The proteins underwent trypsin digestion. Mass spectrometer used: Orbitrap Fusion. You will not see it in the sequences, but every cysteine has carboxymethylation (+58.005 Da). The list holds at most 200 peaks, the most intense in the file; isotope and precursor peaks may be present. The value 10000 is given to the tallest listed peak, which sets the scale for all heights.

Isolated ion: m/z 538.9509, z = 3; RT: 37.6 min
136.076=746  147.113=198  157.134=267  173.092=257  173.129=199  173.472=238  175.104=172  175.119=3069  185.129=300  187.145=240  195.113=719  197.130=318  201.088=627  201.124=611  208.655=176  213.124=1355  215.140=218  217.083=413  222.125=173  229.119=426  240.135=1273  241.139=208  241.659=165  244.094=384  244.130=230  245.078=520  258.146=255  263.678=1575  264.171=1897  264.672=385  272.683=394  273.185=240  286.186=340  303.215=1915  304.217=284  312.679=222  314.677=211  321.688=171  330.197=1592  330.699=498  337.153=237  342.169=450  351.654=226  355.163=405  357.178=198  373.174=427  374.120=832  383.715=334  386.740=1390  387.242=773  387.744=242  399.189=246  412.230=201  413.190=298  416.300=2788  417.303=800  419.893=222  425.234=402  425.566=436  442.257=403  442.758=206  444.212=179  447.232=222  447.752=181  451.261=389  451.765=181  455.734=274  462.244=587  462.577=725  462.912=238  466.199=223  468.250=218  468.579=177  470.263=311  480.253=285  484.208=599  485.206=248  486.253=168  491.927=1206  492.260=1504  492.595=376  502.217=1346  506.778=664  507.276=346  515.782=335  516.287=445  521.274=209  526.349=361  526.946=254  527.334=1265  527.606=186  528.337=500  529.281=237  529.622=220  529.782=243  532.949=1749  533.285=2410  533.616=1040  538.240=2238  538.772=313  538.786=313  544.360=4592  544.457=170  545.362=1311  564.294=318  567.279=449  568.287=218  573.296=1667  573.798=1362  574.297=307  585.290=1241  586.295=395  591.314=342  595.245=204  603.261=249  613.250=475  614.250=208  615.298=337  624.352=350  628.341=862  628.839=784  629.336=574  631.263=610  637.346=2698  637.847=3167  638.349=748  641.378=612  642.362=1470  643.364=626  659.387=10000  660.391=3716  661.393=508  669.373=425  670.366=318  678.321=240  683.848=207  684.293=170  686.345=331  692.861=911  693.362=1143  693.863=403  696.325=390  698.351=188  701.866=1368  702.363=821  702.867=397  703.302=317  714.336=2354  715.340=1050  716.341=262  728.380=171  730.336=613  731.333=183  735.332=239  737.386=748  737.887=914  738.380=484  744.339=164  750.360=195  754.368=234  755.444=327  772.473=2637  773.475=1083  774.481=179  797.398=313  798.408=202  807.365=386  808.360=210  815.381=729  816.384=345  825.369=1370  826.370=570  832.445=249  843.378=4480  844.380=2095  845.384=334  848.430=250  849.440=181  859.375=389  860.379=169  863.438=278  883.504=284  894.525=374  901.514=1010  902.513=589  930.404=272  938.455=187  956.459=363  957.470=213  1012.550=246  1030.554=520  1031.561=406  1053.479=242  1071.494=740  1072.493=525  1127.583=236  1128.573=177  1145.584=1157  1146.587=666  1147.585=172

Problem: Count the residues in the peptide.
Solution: Its length is 13 residues.

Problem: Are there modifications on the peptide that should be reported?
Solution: Yes, it is modified: formylation on the N-terminus.

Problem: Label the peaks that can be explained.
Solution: [(175.119, "y1"), (303.215, "y2"), (416.300, "y3"), (208.655, "y3^2"), (544.360, "y4"), (272.683, "y4^2"), (659.387, "y5"), (330.197, "y5^2"), (772.473, "y6"), (386.740, "y6^2"), (901.514, "y7"), (451.261, "y7^2"), (1030.554, "y8"), (515.782, "y8^2"), (1145.584, "y9"), (573.296, "y9^2"), (637.346, "y10^2"), (425.234, "y10^3"), (701.866, "y11^2"), (468.250, "y11^3"), (737.386, "y12^2"), (491.927, "y12^3"), (213.124, "b2"), (342.169, "b3"), (470.263, "b4"), (585.290, "b5"), (714.336, "b6"), (843.378, "b7"), (956.459, "b8"), (1071.494, "b9"), (286.186, "y2-NH3"), (526.349, "y4-H2O"), (527.334, "y4-NH3"), (264.171, "y4-NH3^2"), (641.378, "y5-H2O"), (642.362, "y5-NH3"), (321.688, "y5-NH3^2"), (755.444, "y6-NH3"), (883.504, "y7-H2O"), (442.257, "y7-H2O^2"), (1012.550, "y8-H2O"), (506.778, "y8-H2O^2"), (1127.583, "y9-H2O"), (564.294, "y9-H2O^2"), (628.341, "y10-H2O^2"), (692.861, "y11-H2O^2"), (728.380, "y12-H2O^2"), (195.113, "b2-H2O"), (567.279, "b5-H2O"), (696.325, "b6-H2O"), (825.369, "b7-H2O"), (413.190, "b7-H2O^2"), (938.455, "b8-H2O"), (1053.479, "b9-H2O"), (185.129, "a2"), (815.381, "a7"), (532.949, "precursor-H2O^3"), (173.092, "AE-CO internal"), (201.088, "AE internal"), (201.124, "ID-CO internal"), (217.083, "DE-CO internal"), (229.119, "ID internal"), (240.135, "EK-H2O internal"), (244.094, "DQ internal"), (244.130, "KD internal"), (245.078, "DE internal"), (258.146, "EK internal"), (355.163, "EKD-H2O internal"), (357.178, "IDQ internal"), (373.174, "EKD internal"), (374.120, "DEE internal"), (444.212, "AEKD internal"), (502.217, "EKDE internal"), (241.139, "EK-H2O internal M+1"), (264.672, "y4-NH3^2 M+1"), (273.185, "y4^2 M+1"), (304.217, "y2 M+1"), (330.699, "y5^2 M+1"), (387.242, "y6^2 M+1"), (387.744, "y6^2 M+2"), (417.303, "y3 M+1"), (425.566, "y10^3 M+1"), (442.758, "y7-H2O^2 M+1"), (451.765, "y7^2 M+1"), (492.260, "y12^3 M+1"), (492.595, "y12^3 M+2"), (507.276, "y8-H2O^2 M+1"), (528.337, "y4-NH3 M+1"), (533.285, "precursor-H2O^3 M+1"), (533.616, "precursor-H2O^3 M+2"), (545.362, "y4 M+1"), (568.287, "b5-H2O M+1"), (573.798, "y9^2 M+1"), (574.297, "y9^2 M+2"), (586.295, "b5 M+1"), (628.839, "y10-H2O^2 M+1"), (629.336, "y10-H2O^2 M+2"), (637.847, "y10^2 M+1"), (638.349, "y10^2 M+2"), (643.364, "y5-NH3 M+1"), (660.391, "y5 M+1"), (661.393, "y5 M+2"), (693.362, "y11-H2O^2 M+1"), (693.863, "y11-H2O^2 M+2"), (702.363, "y11^2 M+1"), (702.867, "y11^2 M+2"), (715.340, "b6 M+1"), (716.341, "b6 M+2"), (737.887, "y12^2 M+1"), (773.475, "y6 M+1"), (774.481, "y6 M+2"), (816.384, "a7 M+1"), (826.370, "b7-H2O M+1"), (844.380, "b7 M+1"), (845.384, "b7 M+2"), (902.513, "y7 M+1"), (957.470, "b8 M+1"), (1031.561, "y8 M+1"), (1072.493, "b9 M+1"), (1146.587, "y9 M+1"), (1147.585, "y9 M+2")]

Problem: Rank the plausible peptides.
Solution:
* [Formyl]-IAEKDEEIDQLKR - strong, 90%